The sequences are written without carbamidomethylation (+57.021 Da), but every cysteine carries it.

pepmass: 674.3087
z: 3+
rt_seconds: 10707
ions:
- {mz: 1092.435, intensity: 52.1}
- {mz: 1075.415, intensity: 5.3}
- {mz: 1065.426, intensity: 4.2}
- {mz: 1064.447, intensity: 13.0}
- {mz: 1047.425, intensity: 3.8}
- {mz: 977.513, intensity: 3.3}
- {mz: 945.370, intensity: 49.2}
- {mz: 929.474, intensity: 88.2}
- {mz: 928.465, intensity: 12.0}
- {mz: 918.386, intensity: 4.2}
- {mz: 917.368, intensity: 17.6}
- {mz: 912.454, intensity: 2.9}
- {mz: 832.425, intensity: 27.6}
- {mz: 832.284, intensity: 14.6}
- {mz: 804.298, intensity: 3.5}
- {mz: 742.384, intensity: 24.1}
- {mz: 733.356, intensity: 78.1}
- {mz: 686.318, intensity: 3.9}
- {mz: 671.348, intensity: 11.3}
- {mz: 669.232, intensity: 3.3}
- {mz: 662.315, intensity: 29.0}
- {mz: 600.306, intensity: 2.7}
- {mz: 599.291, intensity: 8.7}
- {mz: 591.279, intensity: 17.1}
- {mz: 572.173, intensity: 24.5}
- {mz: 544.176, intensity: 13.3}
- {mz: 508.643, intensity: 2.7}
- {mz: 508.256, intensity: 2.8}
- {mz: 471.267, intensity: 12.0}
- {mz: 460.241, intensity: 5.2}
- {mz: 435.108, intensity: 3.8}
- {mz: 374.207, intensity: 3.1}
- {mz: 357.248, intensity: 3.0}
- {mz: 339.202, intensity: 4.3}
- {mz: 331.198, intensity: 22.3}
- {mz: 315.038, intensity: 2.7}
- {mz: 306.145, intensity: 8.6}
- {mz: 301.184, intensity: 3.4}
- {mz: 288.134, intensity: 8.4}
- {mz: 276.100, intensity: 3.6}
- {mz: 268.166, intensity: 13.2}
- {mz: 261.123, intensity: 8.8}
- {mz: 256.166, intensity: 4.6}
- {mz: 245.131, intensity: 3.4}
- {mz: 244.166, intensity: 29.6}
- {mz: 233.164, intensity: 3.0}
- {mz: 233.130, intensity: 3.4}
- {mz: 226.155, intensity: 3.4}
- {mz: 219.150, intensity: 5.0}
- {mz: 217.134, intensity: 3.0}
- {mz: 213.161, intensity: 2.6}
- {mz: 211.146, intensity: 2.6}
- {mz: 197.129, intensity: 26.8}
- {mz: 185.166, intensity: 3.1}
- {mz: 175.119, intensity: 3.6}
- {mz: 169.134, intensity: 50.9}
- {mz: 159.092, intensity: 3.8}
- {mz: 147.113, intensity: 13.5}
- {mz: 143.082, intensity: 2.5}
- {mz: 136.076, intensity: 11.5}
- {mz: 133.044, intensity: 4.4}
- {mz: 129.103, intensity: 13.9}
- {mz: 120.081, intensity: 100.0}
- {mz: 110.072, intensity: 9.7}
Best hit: CCNHPYLFPVAAMESPK
Chance of being right: 99%
Mods: only the fixed ones
Precursor mass error: +1.9 ppm
From protein: Chromodomain-helicase-DNA-binding protein 3 (CHD3, Q12873)
Protein positions: 1028-1044
Precursor neutral mass: 2019.904 Da
Peak identities: Imm-H at 110.072 | Imm-F at 120.081 | y1-H2O at 129.103 | a1 at 133.044 | Imm-Y at 136.076 | AA internal at 143.082 | y1 at 147.113 | PV-CO internal at 169.134 | PV internal at 197.129 | FP-CO internal at 217.134 | y2-H2O at 226.155 | PY-CO internal at 233.130 | y2 at 244.166 | FP internal at 245.131 | PY internal at 261.123 | PVA internal at 268.166 | y3 at 331.198 | PVAA internal at 339.202 | PYL internal at 374.207 | b3 at 435.108 | y4 at 460.241 | a4 at 544.176 | b4 at 572.173 | y5 at 591.279 | PVAAME internal at 599.291 | y6 at 662.315 | b5 at 669.232 | y7 at 733.356 | b6 at 832.284 | y8 at 832.425 | y9-NH3 at 912.454 | y9 at 929.474 | b7 at 945.370 | a8 at 1064.447 | b8-NH3 at 1075.415 | b8 at 1092.435
Looks chimeric with: GFTLWAAEPGAAR, 2+, precursor 673.85. Ions: y1 at 175.119 | b3 at 306.145 | y5 at 471.267 | y6 at 600.306 | y7 at 671.348 | y8 at 742.384 | y9 at 928.465

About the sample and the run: Species of origin: Homo sapiens. Conditions of this sample: strain: HEK293T; material: cells; method: Q Exactive, data-dependent MS/MS. The peptides result from digestion with trypsin. Fragmentation technique: HCD.